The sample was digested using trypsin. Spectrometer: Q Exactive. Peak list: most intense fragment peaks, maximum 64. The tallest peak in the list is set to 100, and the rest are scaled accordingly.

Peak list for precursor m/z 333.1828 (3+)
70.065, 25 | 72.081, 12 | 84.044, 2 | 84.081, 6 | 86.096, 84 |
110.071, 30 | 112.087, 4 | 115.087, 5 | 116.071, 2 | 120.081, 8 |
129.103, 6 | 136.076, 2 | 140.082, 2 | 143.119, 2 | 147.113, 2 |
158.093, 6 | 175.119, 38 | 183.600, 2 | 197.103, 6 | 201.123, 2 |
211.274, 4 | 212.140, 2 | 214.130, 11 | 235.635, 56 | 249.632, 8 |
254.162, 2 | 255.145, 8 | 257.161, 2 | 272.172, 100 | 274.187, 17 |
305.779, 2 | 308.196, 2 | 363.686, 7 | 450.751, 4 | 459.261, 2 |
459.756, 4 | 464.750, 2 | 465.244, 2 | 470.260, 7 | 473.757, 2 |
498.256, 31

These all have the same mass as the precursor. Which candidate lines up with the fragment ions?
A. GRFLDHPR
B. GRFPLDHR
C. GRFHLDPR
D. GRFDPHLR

C.

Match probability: 0.98
What each peak is: y1 = 175.119, y2 = 272.172, b2 = 214.130, b4 = 498.256, b4²⁺ = 249.632, b6²⁺ = 363.686, y1-NH3 = 158.093, y2-H2O = 254.162, y2-NH3 = 255.145, b2-NH3 = 197.103, a4 = 470.260, P immonium = 70.065, L/I immonium = 86.096, H immonium = 110.071, R-NH3 immonium = 112.087, F immonium = 120.081